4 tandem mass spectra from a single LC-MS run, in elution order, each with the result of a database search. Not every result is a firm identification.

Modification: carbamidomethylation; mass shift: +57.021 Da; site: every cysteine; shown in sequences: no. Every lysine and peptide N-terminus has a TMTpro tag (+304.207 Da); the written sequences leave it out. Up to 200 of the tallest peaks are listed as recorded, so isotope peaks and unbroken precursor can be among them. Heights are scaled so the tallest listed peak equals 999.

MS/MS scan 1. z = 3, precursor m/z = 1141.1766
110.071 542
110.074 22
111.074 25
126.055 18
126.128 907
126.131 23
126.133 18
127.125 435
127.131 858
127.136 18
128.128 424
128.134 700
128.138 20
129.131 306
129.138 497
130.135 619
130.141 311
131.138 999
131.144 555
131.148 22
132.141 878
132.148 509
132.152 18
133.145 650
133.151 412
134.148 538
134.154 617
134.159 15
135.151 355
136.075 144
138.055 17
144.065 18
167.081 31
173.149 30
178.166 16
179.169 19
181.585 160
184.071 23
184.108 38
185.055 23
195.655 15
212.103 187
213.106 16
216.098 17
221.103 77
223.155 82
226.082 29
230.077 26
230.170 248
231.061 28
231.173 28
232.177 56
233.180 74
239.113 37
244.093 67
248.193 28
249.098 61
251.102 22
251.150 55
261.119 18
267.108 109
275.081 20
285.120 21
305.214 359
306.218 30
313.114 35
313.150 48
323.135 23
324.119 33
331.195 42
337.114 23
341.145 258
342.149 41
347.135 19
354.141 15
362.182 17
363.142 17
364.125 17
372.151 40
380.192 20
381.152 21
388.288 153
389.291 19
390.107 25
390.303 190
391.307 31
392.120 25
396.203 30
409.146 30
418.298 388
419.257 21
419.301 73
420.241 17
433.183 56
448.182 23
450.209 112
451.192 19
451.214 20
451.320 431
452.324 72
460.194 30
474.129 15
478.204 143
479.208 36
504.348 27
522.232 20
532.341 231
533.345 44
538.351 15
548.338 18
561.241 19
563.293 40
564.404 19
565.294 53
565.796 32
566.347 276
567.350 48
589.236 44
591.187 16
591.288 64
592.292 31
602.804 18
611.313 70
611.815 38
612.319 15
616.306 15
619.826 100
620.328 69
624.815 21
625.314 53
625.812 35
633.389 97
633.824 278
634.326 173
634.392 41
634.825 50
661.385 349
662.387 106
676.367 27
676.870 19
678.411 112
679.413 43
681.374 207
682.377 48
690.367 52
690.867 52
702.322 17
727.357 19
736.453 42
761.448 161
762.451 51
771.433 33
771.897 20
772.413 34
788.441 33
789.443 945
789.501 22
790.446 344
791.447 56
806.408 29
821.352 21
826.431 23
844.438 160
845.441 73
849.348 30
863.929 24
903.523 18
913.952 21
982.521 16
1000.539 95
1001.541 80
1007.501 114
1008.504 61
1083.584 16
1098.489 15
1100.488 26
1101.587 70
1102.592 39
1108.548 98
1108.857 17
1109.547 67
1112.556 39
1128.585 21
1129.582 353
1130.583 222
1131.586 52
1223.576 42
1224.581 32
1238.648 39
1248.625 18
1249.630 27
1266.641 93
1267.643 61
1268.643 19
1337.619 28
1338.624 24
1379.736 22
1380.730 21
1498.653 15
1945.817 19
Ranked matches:
* INEQPNEHIYS(ph)NTCNDTYYDDK (confidence 95%)
* INEQPNEHIYSNT(ph)CNDTYYDDK (confidence 5%)
The peaks do not settle the modification site.
Annotation (top candidate):
* 110.071 = imm. H
* 111.074 = imm. H iso1
* 126.128 = reporter ion
* 126.131 = reporter ion
* 126.133 = reporter ion
* 127.125 = reporter ion
* 127.131 = reporter ion
* 127.136 = reporter ion
* 128.128 = reporter ion
* 128.134 = reporter ion
* 128.138 = reporter ion
* 129.131 = reporter ion
* 129.138 = reporter ion
* 130.135 = reporter ion
* 130.141 = reporter ion
* 131.138 = reporter ion
* 131.144 = reporter ion
* 131.148 = reporter ion
* 132.141 = reporter ion
* 132.148 = reporter ion
* 132.152 = reporter ion
* 133.145 = reporter ion
* 133.151 = reporter ion
* 134.148 = reporter ion
* 134.154 = reporter ion
* 134.159 = reporter ion
* 135.151 = reporter ion
* 136.075 = imm. Y
* 184.108 = int(PN-CO)
* 212.103 = int(PN)
* 213.106 = int(PN) iso1
* 216.098 = int(NT)
* 223.155 = int(HI-CO)
* 226.082 = int(NE-H2O)
* 230.077 = int(ND)
* 231.061 = int(DD)
* 239.113 = int(EH-CO)
* 244.093 = int(NE)
* 249.098 = int(EH-H2O)
* 251.150 = int(HI)
* 267.108 = int(EH)
* 275.081 = int(CN)
* 305.214 = tag ion
* 306.218 = tag ion iso1
* 323.135 = int(PNE-H2O)
* 341.145 = int(PNE)
* 342.149 = int(PNE) iso1
* 354.141 = int(NEQ-H2O)
* 362.182 = int(EHI-H2O)
* 363.142 = int(NEH-H2O)
* 372.151 = int(NEQ)
* 380.192 = int(EHI)
* 381.152 = int(NEH)
* 390.107 = int(CND)
* 390.303 = a1
* 391.307 = a1 iso1
* 418.298 = b1
* 419.301 = b1 iso1
* 451.320 = y1
* 452.324 = y1 iso1
* 478.204 = int(PNEH)
* 479.208 = int(PNEH) iso1
* 504.348 = a2
* 532.341 = b2
* 533.345 = b2 iso1
* 548.338 = y2-H2O
* 566.347 = y2
* 567.350 = y2 iso1
* 591.288 = int(PNEHI)
* 592.292 = int(PNEHI) iso1
* 624.815 = b8-H2O^2+
* 625.314 = b8-NH3^2+
* 625.812 = b8-NH3^2+ iso1
* 633.389 = a3
* 633.824 = b8^2+
* 634.326 = b8^2+ iso1
* 634.392 = a3 iso1
* 634.825 = b8^2+ iso2
* 661.385 = b3
* 662.387 = b3 iso1
* 681.374 = y3
* 682.377 = y3 iso1
* 690.367 = b9^2+
* 690.867 = b9^2+ iso1
* 761.448 = a4
* 762.451 = a4 iso1
* 771.433 = b4-H2O
* 771.897 = b10^2+
* 772.413 = b4-NH3
* 789.443 = b4
* 790.446 = b4 iso1
* 791.447 = b4 iso2
* 806.408 = b11-H3PO4^2+
* 826.431 = y4-H2O
* 844.438 = y4
* 845.441 = y4 iso1
* 913.952 = b13-H3PO4^2+
* 982.521 = b6-H2O
* 1000.539 = b6
* 1001.541 = b6 iso1
* 1007.501 = y5
* 1008.504 = y5 iso1
* 1101.587 = a7
* 1102.592 = a7 iso1
* 1108.548 = y6
* 1109.547 = y6 iso1
* 1112.556 = b7-NH3
* 1129.582 = b7
* 1130.583 = b7 iso1
* 1131.586 = b7 iso2
* 1223.576 = y7
* 1224.581 = y7 iso1
* 1238.648 = a8
* 1248.625 = b8-H2O
* 1249.630 = b8-H2O iso1
* 1266.641 = b8
* 1267.643 = b8 iso1
* 1268.643 = b8 iso2
* 1337.619 = y8
* 1338.624 = y8 iso1
* 1379.736 = b9
* 1380.730 = b9 iso1

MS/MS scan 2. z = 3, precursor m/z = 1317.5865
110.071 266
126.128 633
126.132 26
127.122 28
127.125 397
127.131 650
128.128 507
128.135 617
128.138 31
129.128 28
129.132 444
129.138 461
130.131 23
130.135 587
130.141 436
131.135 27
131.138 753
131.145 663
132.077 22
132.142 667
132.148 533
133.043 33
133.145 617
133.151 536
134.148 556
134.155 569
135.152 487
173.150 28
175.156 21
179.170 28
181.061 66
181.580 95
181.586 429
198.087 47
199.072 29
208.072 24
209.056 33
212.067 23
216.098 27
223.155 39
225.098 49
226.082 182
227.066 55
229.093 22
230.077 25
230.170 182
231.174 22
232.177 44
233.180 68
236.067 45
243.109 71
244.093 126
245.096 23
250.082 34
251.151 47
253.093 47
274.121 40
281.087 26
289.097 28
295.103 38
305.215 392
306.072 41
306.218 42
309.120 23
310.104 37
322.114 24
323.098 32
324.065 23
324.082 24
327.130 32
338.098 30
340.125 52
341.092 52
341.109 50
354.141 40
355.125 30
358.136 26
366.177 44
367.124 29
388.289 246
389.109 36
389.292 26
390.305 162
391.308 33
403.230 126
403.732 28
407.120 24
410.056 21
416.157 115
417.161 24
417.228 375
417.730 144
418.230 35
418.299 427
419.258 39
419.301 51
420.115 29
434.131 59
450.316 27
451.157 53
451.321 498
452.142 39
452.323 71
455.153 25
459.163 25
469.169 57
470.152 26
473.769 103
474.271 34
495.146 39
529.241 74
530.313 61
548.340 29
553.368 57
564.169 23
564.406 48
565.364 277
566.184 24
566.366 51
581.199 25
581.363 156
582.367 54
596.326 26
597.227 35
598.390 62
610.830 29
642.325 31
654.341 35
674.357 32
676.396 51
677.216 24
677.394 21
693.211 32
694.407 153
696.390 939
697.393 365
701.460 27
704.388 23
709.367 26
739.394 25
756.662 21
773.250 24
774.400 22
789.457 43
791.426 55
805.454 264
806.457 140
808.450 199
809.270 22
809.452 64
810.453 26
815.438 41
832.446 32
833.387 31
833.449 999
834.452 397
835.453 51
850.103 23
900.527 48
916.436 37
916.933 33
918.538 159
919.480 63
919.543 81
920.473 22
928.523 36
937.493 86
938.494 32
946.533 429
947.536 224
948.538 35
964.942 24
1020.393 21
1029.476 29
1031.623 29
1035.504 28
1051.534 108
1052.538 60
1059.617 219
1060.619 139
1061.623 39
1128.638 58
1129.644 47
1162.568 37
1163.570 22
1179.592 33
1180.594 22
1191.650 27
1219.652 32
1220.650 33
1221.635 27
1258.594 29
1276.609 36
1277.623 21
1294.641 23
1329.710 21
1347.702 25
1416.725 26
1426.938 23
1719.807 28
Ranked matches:
* IYDHIICQS(ph)EGDNNQNENENQNENENK (confidence 99%)
Annotation:
* 110.071 = imm. H
* 126.128 = reporter ion
* 126.132 = reporter ion
* 127.122 = reporter ion
* 127.125 = reporter ion
* 127.131 = reporter ion
* 128.128 = reporter ion
* 128.135 = reporter ion
* 128.138 = reporter ion
* 129.128 = reporter ion
* 129.132 = reporter ion
* 129.138 = reporter ion
* 130.131 = reporter ion
* 130.135 = reporter ion
* 130.141 = reporter ion
* 131.135 = reporter ion
* 131.138 = reporter ion
* 131.145 = reporter ion
* 132.142 = reporter ion
* 132.148 = reporter ion
* 133.043 = imm. C(cam)
* 133.145 = reporter ion
* 133.151 = reporter ion
* 134.148 = reporter ion
* 134.155 = reporter ion
* 135.152 = reporter ion
* 216.098 = int(NE-CO)
* 223.155 = int(HI-CO)
* 225.098 = int(DH-CO)
* 226.082 = int(NE-H2O)
* 229.093 = int(NN)
* 230.077 = int(DN)
* 243.109 = int(NQ)
* 244.093 = int(NE)
* 245.096 = int(NE) iso1
* 251.151 = int(HI)
* 253.093 = int(DH)
* 274.121 = int(IC)
* 289.097 = int(CQ)
* 305.215 = tag ion
* 306.218 = tag ion iso1
* 340.125 = int(NEN-H2O)
* 358.136 = int(NEN)
* 366.177 = int(DHI)
* 390.305 = a1
* 391.308 = a1 iso1
* 416.157 = int(YDH)
* 417.161 = int(YDH) iso1
* 417.228 = b4^2+
* 417.730 = b4^2+ iso1
* 418.230 = b4^2+ iso2
* 418.299 = b1
* 419.301 = b1 iso1
* 451.321 = y1
* 452.323 = y1 iso1
* 473.769 = b5^2+
* 474.271 = b5^2+ iso1
* 529.241 = int(YDHI)
* 530.313 = b6^2+
* 548.340 = y2-NH3
* 553.368 = a2
* 565.364 = y2
* 566.366 = y2 iso1
* 581.363 = b2
* 582.367 = b2 iso1
* 674.357 = b8^2+
* 676.396 = y3-H2O
* 677.394 = y3-H2O iso1
* 694.407 = y3
* 696.390 = b3
* 697.393 = b3 iso1
* 791.426 = y4-NH3
* 805.454 = a4
* 806.457 = a4 iso1
* 808.450 = y4
* 809.452 = y4 iso1
* 810.453 = y4 iso2
* 815.438 = b4-H2O
* 833.387 = y11^2+
* 833.449 = b4
* 834.452 = b4 iso1
* 835.453 = b4 iso2
* 916.436 = b13-H3PO4^2+
* 916.933 = b13-H3PO4^2+ iso1
* 918.538 = a5
* 919.480 = y5-H2O
* 919.543 = a5 iso1
* 928.523 = b5-H2O
* 937.493 = y5
* 938.494 = y5 iso1
* 946.533 = b5
* 947.536 = b5 iso1
* 948.538 = b5 iso2
* 1031.623 = a6
* 1051.534 = y6
* 1052.538 = y6 iso1
* 1059.617 = b6
* 1060.619 = b6 iso1
* 1061.623 = b6 iso2
* 1162.568 = y7-NH3
* 1163.570 = y7-NH3 iso1
* 1179.592 = y7
* 1180.594 = y7 iso1
* 1191.650 = a7
* 1219.652 = b7
* 1220.650 = b7 iso1
* 1276.609 = y8-NH3
* 1277.623 = y8-NH3 iso1
* 1347.702 = b8
* 1416.725 = b9-H3PO4

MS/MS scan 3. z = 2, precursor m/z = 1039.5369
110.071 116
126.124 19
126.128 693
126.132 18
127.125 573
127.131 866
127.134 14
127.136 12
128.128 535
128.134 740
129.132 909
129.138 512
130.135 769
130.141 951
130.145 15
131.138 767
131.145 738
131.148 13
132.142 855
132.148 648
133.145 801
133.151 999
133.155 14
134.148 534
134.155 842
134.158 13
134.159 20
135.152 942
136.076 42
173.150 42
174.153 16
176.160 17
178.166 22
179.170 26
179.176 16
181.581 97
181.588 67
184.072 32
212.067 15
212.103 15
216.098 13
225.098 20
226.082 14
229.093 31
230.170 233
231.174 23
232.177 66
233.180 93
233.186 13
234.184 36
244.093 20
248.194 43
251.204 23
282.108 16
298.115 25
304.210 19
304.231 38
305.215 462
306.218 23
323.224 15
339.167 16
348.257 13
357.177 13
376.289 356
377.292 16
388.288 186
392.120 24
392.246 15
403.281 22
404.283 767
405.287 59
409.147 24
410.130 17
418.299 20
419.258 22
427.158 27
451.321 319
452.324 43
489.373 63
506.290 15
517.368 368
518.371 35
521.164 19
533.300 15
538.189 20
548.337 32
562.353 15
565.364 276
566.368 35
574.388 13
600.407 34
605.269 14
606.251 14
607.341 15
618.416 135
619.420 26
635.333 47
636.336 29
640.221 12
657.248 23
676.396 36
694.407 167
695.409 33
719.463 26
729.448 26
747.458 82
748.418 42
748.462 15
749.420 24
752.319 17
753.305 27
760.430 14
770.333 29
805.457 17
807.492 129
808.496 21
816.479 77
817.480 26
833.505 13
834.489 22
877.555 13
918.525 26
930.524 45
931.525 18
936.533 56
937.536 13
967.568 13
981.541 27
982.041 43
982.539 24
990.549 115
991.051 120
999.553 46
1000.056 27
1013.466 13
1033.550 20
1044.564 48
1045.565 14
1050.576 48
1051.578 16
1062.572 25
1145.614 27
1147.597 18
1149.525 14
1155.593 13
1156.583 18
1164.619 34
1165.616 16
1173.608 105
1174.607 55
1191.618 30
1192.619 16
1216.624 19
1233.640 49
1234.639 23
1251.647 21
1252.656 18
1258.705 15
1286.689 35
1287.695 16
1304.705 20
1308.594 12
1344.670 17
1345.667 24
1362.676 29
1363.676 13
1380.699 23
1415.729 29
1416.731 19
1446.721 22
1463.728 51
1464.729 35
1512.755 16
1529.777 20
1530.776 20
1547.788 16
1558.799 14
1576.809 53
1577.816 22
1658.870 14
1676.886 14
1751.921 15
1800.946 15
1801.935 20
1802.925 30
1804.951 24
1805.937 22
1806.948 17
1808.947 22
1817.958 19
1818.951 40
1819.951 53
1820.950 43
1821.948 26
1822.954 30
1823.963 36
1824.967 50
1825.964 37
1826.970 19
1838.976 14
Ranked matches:
* VITES(ph)NNELENK (confidence 99%)
Annotation:
* 126.124 = reporter ion
* 126.128 = reporter ion
* 126.132 = reporter ion
* 127.125 = reporter ion
* 127.131 = reporter ion
* 127.134 = reporter ion
* 127.136 = reporter ion
* 128.128 = reporter ion
* 128.134 = reporter ion
* 129.132 = reporter ion
* 129.138 = reporter ion
* 130.135 = reporter ion
* 130.141 = reporter ion
* 130.145 = reporter ion
* 131.138 = reporter ion
* 131.145 = reporter ion
* 131.148 = reporter ion
* 132.142 = reporter ion
* 132.148 = reporter ion
* 133.145 = reporter ion
* 133.151 = reporter ion
* 133.155 = reporter ion
* 134.148 = reporter ion
* 134.155 = reporter ion
* 134.158 = reporter ion
* 134.159 = reporter ion
* 135.152 = reporter ion
* 216.098 = int(NE-CO)
* 226.082 = int(NE-H2O)
* 229.093 = int(NN)
* 244.093 = int(NE)
* 305.215 = tag ion
* 306.218 = tag ion iso1
* 339.167 = int(NEL-H2O)
* 357.177 = int(NEL)
* 376.289 = a1
* 377.292 = a1 iso1
* 404.283 = b1
* 405.287 = b1 iso1
* 451.321 = y1
* 452.324 = y1 iso1
* 489.373 = a2
* 517.368 = b2
* 518.371 = b2 iso1
* 548.337 = y2-NH3
* 565.364 = y2
* 566.368 = y2 iso1
* 600.407 = b3-H2O
* 618.416 = b3
* 619.420 = b3 iso1
* 676.396 = y3-H2O
* 694.407 = y3
* 695.409 = y3 iso1
* 719.463 = a4
* 729.448 = b4-H2O
* 747.458 = b4
* 748.462 = b4 iso1
* 807.492 = y4
* 808.496 = y4 iso1
* 816.479 = b5-H3PO4
* 817.480 = b5-H3PO4 iso1
* 918.525 = y5-H2O
* 930.524 = b6-H3PO4
* 931.525 = b6-H3PO4 iso1
* 936.533 = y5
* 937.536 = y5 iso1
* 990.549 = precursor-H3PO4^2+
* 991.051 = precursor-H3PO4^2+ iso1
* 1033.550 = y6-NH3
* 1044.564 = b7-H3PO4
* 1045.565 = b7-H3PO4 iso1
* 1050.576 = y6
* 1051.578 = y6 iso1
* 1147.597 = y7-NH3
* 1164.619 = y7
* 1165.616 = y7 iso1
* 1173.608 = b8-H3PO4
* 1174.607 = b8-H3PO4 iso1
* 1233.640 = y8-H3PO4
* 1234.639 = y8-H3PO4 iso1
* 1286.689 = b9-H3PO4
* 1287.695 = b9-H3PO4 iso1
* 1362.676 = y9-H3PO4
* 1363.676 = y9-H3PO4 iso1
* 1415.729 = b10-H3PO4
* 1416.731 = b10-H3PO4 iso1
* 1463.728 = y10-H3PO4
* 1464.729 = y10-H3PO4 iso1
* 1529.777 = b11-H3PO4
* 1530.776 = b11-H3PO4 iso1
* 1576.809 = y11-H3PO4
* 1577.816 = y11-H3PO4 iso1

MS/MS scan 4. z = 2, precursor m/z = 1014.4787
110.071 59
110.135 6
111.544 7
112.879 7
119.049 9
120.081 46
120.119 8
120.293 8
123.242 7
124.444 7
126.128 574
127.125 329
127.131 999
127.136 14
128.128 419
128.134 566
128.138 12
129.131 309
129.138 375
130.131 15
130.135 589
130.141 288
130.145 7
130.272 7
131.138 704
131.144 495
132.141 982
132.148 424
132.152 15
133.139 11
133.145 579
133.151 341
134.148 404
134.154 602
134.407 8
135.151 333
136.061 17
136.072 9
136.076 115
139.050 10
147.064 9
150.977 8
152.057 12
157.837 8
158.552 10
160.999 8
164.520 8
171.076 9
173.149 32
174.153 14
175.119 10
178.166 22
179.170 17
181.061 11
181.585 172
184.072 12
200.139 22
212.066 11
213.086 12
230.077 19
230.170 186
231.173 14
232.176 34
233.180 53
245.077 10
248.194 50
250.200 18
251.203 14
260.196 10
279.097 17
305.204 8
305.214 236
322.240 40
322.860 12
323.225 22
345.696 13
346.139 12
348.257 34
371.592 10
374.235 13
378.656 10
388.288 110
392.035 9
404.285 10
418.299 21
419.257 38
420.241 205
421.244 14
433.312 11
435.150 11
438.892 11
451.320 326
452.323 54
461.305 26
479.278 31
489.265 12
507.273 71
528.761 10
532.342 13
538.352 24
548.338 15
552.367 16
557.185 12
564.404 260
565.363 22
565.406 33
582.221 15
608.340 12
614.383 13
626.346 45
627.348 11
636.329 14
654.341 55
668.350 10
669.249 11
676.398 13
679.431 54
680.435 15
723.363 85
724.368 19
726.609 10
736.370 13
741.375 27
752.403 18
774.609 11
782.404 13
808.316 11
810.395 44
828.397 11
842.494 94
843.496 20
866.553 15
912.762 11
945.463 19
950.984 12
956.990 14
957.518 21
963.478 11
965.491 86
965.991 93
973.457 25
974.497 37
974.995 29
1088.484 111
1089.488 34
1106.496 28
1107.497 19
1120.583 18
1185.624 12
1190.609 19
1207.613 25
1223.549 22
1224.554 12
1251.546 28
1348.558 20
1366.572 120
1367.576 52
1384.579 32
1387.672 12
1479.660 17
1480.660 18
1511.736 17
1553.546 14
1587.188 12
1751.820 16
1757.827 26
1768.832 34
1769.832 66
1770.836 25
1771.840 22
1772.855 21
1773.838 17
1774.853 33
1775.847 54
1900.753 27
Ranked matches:
* DSFS(ph)SYDYDLK (confidence 55%)
* DSFSS(ph)YDYDLK (confidence 45%)
The peaks do not settle the modification site.
Annotation (top candidate):
* 120.081 = imm. F
* 126.128 = reporter ion
* 127.125 = reporter ion
* 127.131 = reporter ion
* 127.136 = reporter ion
* 128.128 = reporter ion
* 128.134 = reporter ion
* 128.138 = reporter ion
* 129.131 = reporter ion
* 129.138 = reporter ion
* 130.131 = reporter ion
* 130.135 = reporter ion
* 130.141 = reporter ion
* 130.145 = reporter ion
* 131.138 = reporter ion
* 131.144 = reporter ion
* 132.141 = reporter ion
* 132.148 = reporter ion
* 132.152 = reporter ion
* 133.139 = reporter ion
* 133.145 = reporter ion
* 133.151 = reporter ion
* 134.148 = reporter ion
* 134.154 = reporter ion
* 135.151 = reporter ion
* 136.076 = imm. Y
* 279.097 = int(YD)
* 305.214 = tag ion
* 420.241 = b1
* 421.244 = b1 iso1
* 433.312 = y1-H2O
* 451.320 = y1
* 452.323 = y1 iso1
* 479.278 = a2
* 489.265 = b2-H2O
* 507.273 = b2
* 557.185 = int(YDYD)
* 564.404 = y2
* 565.406 = y2 iso1
* 626.346 = a3
* 627.348 = a3 iso1
* 636.329 = b3-H2O
* 654.341 = b3
* 679.431 = y3
* 680.435 = y3 iso1
* 723.363 = b4-H3PO4
* 724.368 = b4-H3PO4 iso1
* 810.395 = b5-H3PO4
* 842.494 = y4
* 843.496 = y4 iso1
* 957.518 = y5
* 965.491 = precursor-H3PO4^2+
* 965.991 = precursor-H3PO4^2+ iso1
* 973.457 = b6-H3PO4
* 1088.484 = b7-H3PO4
* 1089.488 = b7-H3PO4 iso1
* 1120.583 = y6
* 1207.613 = y7
* 1251.546 = b8-H3PO4
* 1366.572 = b9-H3PO4
* 1367.576 = b9-H3PO4 iso1
* 1479.660 = b10-H3PO4
* 1480.660 = b10-H3PO4 iso1

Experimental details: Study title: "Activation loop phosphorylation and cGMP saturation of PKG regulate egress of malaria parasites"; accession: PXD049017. Species sampled: Plasmodium falciparum 3D7. Sample details: strain: 3D7; material: schizonts; treatment: compound 2 for 2 h then washout for 15 min; extract: phosphopeptides (SMOAC TiO2 and Fe-NTA), high pH reversed-phase fraction; tmt mix: PKG-GFP control, pkg T695A and pkg T695E lines (rapamycin treated), 3 biological x 2 technical replicates; fraction: 4. Proteins were digested with trypsin. MS/MS on Orbitrap Eclipse, fragmentation by HCD.